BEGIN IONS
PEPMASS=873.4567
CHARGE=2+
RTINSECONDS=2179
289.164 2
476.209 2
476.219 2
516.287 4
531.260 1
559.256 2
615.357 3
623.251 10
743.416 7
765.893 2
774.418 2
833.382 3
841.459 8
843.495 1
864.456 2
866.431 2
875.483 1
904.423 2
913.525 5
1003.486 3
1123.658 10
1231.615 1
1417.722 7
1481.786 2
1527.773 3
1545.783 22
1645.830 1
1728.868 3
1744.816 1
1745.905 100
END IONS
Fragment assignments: y2 289.164; y4 516.287; y5 615.357; y6 743.416; y8 913.525; y10 1123.658; y12 1417.722; y13 1545.783; b4 476.219; b5 623.251; b7 833.382; b8 904.423; b9 1003.486; y13-CH4SO 1481.786; b5-CH4SO 559.256; precursor-CH4SO++ 841.459; precursor-H2O++ 864.456; precursor 1745.905
Shortlist:
1. TVQM(+15.99)M(+15.99)PIAVQVQVNR | high
PTMs: oxidation on M4 and oxidation on M5
Molecular formula: C73H128N22O23S2
Calculated monoisotopic mass: 1744.8964 Da
Error: +1.4 ppm
Intensity explained: 90%
Backbone bonds with an ion: 10 of 14
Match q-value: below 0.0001
Observed mass: 1744.899 Da

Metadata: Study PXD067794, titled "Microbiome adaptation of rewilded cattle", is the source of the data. The material is from Bos taurus. The study examines the gut microbiome of a herd of rewilded cattle foraging on forest plants, grasses and seaweeds, using metagenomics, metaproteomics and plant DNA sequencing. Faecal samples from one collection period were analysed by metaproteomics to see which forages are digested and how microbial functions look. Recorded for this sample: material: feces; setting: rewilded free-ranging herd, forest and coastal foraging; extract: microbial cell protein, in-gel tryptic digest. For digestion, trypsin was used. The instrument was timsTOF Pro.